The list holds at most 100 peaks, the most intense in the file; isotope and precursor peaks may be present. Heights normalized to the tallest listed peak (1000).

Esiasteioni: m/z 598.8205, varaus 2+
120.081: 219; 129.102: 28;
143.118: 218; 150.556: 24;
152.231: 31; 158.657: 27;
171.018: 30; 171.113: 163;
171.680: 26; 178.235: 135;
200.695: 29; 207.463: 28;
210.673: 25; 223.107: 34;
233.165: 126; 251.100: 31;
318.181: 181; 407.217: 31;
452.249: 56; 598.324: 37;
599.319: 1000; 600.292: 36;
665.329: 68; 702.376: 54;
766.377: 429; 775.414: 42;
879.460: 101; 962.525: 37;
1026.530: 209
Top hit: AVFITNGSIM(ox)K
P(correct): 90%
Not ruled out: -
Calculated mass: 1195.6271 Da | Precursor mass error: -0.5 ppm | Measured neutral mass: 1195.626 Da | Residues the ladder does not order: A1-V2, N6-K11
Assigned peaks: 120.081 imm(F); 129.102 y1-18; 143.118 a2; 171.113 b2; 318.181 b3; 665.329 y6; 702.376 y7-64; 766.377 y7; 879.460 y8; 962.525 y9-64; 1026.530 y9

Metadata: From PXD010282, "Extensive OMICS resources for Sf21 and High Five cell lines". The study covers Spodoptera frugiperda and Trichoplusia ni. The sample: strain: High Five; material: cells; extract: tryptic peptides, high pH reversed-phase prefractionated; method: MaxQuant Andromeda peak list, HCD FTMS. Protease for the digest: trypsin. Charge deconvolution was applied to those fragments whose charge was readable.